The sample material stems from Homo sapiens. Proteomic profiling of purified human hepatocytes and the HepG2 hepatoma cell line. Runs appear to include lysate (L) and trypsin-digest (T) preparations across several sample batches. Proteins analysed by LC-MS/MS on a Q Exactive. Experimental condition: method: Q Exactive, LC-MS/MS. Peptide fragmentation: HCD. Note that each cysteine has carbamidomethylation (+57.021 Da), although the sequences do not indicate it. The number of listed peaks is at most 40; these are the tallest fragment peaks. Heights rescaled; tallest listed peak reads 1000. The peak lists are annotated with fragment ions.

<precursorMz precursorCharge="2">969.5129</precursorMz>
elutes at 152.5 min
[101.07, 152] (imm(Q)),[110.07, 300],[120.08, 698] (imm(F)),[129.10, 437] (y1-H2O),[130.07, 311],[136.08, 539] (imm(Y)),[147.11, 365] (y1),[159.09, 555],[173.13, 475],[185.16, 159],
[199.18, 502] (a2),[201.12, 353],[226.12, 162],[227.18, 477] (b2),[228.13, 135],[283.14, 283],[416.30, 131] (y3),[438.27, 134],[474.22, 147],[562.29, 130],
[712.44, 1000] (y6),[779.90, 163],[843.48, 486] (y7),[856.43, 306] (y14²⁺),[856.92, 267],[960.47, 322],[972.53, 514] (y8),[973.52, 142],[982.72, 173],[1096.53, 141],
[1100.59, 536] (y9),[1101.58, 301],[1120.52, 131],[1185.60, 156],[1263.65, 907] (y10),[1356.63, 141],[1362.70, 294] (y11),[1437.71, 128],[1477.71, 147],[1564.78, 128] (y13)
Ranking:
1. LLFSDVYQEMPAQLRK - 99%
Mods: none | Theoretical neutral mass: 1937.0081 Da | Matched intensity: 58% | Bond coverage: 10 of 15 | Organism: Homo sapiens | Measured neutral mass: 1937.011 Da | Order not fixed by the main ion series: S4-D5, P11-Q13, L14-R15